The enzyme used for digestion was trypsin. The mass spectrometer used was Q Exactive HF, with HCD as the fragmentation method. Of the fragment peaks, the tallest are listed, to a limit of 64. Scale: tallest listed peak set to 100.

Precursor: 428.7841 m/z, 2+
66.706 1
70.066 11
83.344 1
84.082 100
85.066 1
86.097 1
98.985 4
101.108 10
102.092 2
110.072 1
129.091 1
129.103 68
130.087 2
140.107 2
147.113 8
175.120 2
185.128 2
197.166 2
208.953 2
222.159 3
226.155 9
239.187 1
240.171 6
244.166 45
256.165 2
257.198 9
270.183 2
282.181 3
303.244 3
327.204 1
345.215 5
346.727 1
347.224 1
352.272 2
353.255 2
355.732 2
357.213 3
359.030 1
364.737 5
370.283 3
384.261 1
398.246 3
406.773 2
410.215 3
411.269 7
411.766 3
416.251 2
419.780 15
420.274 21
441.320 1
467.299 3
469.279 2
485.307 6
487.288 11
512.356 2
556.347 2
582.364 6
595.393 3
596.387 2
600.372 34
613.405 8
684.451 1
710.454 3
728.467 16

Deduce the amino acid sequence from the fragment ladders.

Taking the precursor at m/z 428.7841 with its charge of 2+, we get a neutral mass of 855.554 Da.

Here is the y series, read from the C-terminus and starting from water plus a proton (19.018):
y1 147.113: +128.095 = K
y2 244.166: +97.053 = P
y3 345.215: +101.049 = T
y4 416.251: +71.036 = A
y5 487.288: +71.037 = A
y6 600.372: +113.084 = L/I
y7 728.467: +128.095 = K
Last y ion to MH+: 128.09 = K

b ions read from the N-terminal end; the starting point is a proton (1.007):
b2 257.198: +256.191 = perhaps K + K
b3 370.283: +113.085 = L/I
b4 441.320: +71.037 = A
b5 512.356: +71.036 = A
b6 613.405: +101.049 = T
b7 710.454: +97.049 = P
Gap from the last b ion to MH+ - H2O: 128.10 = K

The peptide in the match is KKLAATPK, at 855.554 Da by calculation. These steps cannot tell L from I.

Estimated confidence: 99%
Assignments: imm. P = 70.066; imm. K-NH3 = 84.082; imm. L/I = 86.097; a1 = 101.108; y1-H2O = 129.103; y1-NH3 = 130.087; y1 = 147.113; internal-LA = 185.128; y2-H2O = 226.155; b2-H2O = 239.187; b2-NH3 = 240.171; y2 = 244.166; internal-LAA = 256.165; b2 = 257.198; y3-H2O = 327.204; y3 = 345.215; b7-H2O(2+) = 346.727; b3-H2O = 352.272; b3-NH3 = 353.255; b7(2+) = 355.732; internal-LAAT = 357.213; y7(2+) = 364.737; b3 = 370.283; internal-KLAA = 384.261; y4 = 416.251; precursor-H2O(2+) = 419.780; precursor-NH3(2+) = 420.274; b4 = 441.320; y5-H2O = 469.279; y5 = 487.288; b5 = 512.356; y6-H2O = 582.364; b6-H2O = 595.393; y6 = 600.372; b6 = 613.405; b7 = 710.454; y7 = 728.467